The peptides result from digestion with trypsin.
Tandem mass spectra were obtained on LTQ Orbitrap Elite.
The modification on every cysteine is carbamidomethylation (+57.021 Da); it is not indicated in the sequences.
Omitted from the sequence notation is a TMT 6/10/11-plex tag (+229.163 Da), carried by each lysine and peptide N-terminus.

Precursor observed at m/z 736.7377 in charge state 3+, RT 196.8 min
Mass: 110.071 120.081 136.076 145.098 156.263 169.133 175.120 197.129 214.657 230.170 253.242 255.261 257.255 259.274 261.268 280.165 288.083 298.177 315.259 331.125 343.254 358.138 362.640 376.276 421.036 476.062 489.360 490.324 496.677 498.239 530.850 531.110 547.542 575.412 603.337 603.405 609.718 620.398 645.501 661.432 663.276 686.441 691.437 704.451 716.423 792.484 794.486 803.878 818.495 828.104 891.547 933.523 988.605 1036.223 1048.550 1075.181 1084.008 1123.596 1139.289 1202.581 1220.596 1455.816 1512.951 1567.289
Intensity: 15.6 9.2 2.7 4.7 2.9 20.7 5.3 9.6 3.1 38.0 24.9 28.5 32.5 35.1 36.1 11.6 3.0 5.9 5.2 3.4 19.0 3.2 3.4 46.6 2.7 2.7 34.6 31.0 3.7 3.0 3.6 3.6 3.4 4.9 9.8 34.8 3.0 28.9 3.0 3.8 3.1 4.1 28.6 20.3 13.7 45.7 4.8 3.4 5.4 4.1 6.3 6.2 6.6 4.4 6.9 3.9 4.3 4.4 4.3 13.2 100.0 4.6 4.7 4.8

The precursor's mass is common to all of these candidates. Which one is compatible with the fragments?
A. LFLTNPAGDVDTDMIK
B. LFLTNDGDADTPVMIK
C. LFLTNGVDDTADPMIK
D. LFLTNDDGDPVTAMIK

LFLTNDDGDPVTAMIK, choice D. Matched b and y ions per candidate: 8 for A, 9 for B, 8 for C and 15 for D.

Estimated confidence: 99%
Peak annotations: 120.081 [imm(F)]; 169.133 [int(PV-28)]; 197.129 [int(PV)]; 230.170 [whole tag]; 280.165 [int(PVT-18)]; 288.083 [int(DDG)]; 298.177 [int(PVT)]; 315.259 [a1]; 331.125 [int(TND)]; 343.254 [b1]; 376.276 [y1]; 489.360 [y2]; 490.324 [b2]; 575.412 [a3]; 603.405 [b3]; 620.398 [y3]; 686.441 [b4-18]; 691.437 [y4]; 704.451 [b4]; 792.484 [y5]; 818.495 [b5]; 891.547 [y6]; 933.523 [b6]; 988.605 [y7]; 1048.550 [b7]; 1202.581 [b9-18]; 1220.596 [b9]